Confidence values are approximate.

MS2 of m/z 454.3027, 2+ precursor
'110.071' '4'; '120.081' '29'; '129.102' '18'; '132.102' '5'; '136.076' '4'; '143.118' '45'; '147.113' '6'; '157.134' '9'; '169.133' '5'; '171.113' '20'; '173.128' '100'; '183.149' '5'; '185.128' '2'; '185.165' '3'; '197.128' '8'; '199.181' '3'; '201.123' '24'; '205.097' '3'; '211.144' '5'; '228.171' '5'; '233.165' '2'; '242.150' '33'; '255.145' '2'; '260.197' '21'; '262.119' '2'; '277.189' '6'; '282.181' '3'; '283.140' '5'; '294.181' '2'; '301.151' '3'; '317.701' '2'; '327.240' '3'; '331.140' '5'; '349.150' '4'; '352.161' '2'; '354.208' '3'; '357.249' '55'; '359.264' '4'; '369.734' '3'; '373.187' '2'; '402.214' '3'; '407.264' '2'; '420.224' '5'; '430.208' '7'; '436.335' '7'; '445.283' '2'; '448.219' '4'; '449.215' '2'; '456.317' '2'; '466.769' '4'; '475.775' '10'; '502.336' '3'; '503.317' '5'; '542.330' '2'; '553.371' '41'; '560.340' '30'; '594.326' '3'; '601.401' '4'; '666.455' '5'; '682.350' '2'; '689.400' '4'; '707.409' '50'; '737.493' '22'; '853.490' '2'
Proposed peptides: {"GIAIPVPIK": "near certain"}
Modified residues: none | Calculated mass: 906.5902 Da | Bond coverage: 7 of 8 | From protein: 5-hydroxytryptamine receptor 2B (HTR2B, P41595) | Residues: 185-193 | Species: Homo sapiens | Measured neutral mass: 906.591 Da
Fragment ions:
| m/z | ion |
|---|---|
| 147.113 | y1 |
| 260.197 | y2 |
| 357.249 | y3 |
| 456.317 | y4 |
| 553.371 | y5 |
| 277.189 | y5 2+ |
| 666.455 | y6 |
| 737.493 | y7 |
| 171.113 | b2 |
| 242.150 | b3 |
| 129.102 | y1-H2O |
| 143.118 | a2 |
| 282.181 | int AIP |
| 294.181 | int PVP |
| 407.264 | int IPVP |

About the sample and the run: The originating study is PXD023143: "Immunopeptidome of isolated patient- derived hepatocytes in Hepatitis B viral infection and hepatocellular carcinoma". The sample derives from Homo sapiens. The sample: extract: HLA-I bound peptides (immunoprecipitation). No protease was added before measurement. The peptide ions were fragmented by HCD; the mass spectrometer was Orbitrap Fusion Lumos.